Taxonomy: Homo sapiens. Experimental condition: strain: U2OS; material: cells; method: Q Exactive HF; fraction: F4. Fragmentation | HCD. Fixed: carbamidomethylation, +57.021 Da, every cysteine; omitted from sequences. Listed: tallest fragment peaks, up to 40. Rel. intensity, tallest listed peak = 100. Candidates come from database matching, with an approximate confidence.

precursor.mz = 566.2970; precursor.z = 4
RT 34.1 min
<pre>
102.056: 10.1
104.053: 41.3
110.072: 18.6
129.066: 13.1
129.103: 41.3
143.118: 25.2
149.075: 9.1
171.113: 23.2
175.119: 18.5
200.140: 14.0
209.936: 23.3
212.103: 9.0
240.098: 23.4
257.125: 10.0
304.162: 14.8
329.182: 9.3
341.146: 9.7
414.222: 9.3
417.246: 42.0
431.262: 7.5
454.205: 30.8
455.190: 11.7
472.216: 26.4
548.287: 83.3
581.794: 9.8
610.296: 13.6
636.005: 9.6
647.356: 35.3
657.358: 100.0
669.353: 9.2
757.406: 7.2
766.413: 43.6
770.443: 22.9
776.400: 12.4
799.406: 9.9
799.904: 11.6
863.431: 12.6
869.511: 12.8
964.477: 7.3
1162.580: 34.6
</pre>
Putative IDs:
#1 [Acetyl]-TEAKMKGLAKPTTSEVMLER [very likely]
Modifications: acetylation on the N-terminus | Precursor mass error: -7.5 ppm | Explained intensity: 52% | Backbone bonds with an ion: 10 of 19 | From protein: NUAK family SNF1-like kinase 1 (NUAK1, O60285) | Position in protein: 345-364 | Taxon: Homo sapiens | Order not fixed by the main ion series: T1-K6, G7-K10, P11-T12
What each peak is: y4 (548.287), y14²⁺ (766.413), y3 (417.246), immonium M (104.053), y5 (647.356), y10 (1162.580), int(GL-CO) (143.118), int(GL) (171.113), y1 (175.119), y2 (304.162), int(AK) (200.140), y7 (863.431), y6 (776.400), b15-NH3²⁺ (799.904), immonium E (102.056), y10²⁺ (581.794), int(EAK) (329.182), y8 (964.477), y14-H2O²⁺ (757.406)